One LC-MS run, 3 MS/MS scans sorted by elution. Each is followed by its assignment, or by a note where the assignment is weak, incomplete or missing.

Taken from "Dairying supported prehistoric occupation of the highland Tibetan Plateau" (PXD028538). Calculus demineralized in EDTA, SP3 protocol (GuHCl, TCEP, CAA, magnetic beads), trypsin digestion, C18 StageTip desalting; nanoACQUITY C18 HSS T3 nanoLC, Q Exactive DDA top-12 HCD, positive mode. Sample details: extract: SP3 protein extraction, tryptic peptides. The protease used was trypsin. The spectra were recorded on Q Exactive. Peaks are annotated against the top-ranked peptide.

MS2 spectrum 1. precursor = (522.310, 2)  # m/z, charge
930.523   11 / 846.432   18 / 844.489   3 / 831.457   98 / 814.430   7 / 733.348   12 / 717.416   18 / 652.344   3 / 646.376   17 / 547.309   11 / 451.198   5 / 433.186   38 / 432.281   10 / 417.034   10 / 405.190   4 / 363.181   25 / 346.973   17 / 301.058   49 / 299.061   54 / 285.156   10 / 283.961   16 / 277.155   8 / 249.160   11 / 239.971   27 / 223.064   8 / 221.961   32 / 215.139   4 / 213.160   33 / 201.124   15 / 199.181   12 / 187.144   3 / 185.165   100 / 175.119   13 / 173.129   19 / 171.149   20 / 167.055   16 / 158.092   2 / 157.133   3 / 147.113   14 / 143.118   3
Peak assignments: 147.11 [y1], 432.28 [y4], 547.31 [y5], 646.38 [y6], 717.42 [y7], 831.46 [y8], 930.52 [y9], 213.16 [b2], 201.12 [y2-NH3], 814.43 [y8-NH3], 185.17 [a2], 187.14 [int(TL-CO)], 215.14 [int(TL)], 285.16 [int(VNA)]
Putative peptide: IVNAVN[Deamidated]TLAK
How sure: 99%
Modified residues: deamidation on N6 | Observed mass: 1042.605 Da | Order not fixed by the main ion series: T7-A9

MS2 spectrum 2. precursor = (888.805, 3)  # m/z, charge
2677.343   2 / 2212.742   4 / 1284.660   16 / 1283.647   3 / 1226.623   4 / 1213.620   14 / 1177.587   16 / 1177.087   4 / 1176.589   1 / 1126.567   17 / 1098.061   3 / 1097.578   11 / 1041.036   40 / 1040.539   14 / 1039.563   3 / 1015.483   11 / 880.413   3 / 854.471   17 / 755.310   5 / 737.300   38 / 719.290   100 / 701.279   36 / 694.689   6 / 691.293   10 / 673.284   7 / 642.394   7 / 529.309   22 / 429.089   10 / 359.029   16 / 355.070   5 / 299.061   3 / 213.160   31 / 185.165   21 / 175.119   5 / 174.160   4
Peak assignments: 175.12 [y1], 529.31 [y4], 642.39 [y5], 854.47 [y7], 1039.56 [y9], 1213.62 [y11], 1284.66 [y12], 1040.54 [y20^2+], 1098.06 [y21^2+], 1177.09 [y23^2+], 1226.62 [y24^2+], 213.16 [b2], 185.17 [a2]
Putative peptide: VLVTGN[Deamidated]PANTN[Deamidated]ALIASSNAPDIPKER
How sure: 30%
Not ruled out: VLVTGNPAN[Deamidated]TN[Deamidated]ALIASSNAPDIPKER 25%; VLVTGN[Deamidated]PAN[Deamidated]TNALIASSNAPDIPKER 25%; another sequence or form 20%
Observed mass: 2663.393 Da

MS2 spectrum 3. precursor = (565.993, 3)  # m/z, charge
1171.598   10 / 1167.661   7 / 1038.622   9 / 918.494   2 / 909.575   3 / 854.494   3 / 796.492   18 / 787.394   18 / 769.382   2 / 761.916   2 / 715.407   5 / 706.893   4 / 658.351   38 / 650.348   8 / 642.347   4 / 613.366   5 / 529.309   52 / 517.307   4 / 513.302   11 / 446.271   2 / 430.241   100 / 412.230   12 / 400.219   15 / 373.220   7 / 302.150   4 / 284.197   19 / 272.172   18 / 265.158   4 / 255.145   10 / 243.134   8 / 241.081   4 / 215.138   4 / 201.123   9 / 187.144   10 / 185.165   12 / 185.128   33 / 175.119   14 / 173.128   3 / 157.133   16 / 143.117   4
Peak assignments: 175.12 [y1], 272.17 [y2], 373.22 [y3], 430.24 [y4], 529.31 [y5], 265.16 [y5^2+], 658.35 [y6], 787.39 [y7], 1171.60 [y11], 650.35 [y12^2+], 706.89 [y13^2+], 185.13 [b2], 284.20 [b3], 796.49 [b8], 909.58 [b9], 1038.62 [b10], 1167.66 [b11], 255.15 [y2-NH3], 412.23 [y4-H2O], 769.38 [y7-H2O], 157.13 [a2], 215.14 [int(LQ[Deamidated]-CO)], 243.13 [int(LQ[Deamidated])], 400.22 [int(KDGV)]
Putative peptide: IAVLKDGVLQ[Deamidated]Q[Deamidated]VGTPR
How sure: 99%
Modified residues: deamidation on Q10 and deamidation on Q11 | Observed mass: 1694.957 Da | Order not fixed by the main ion series: I1-A2, D6-V8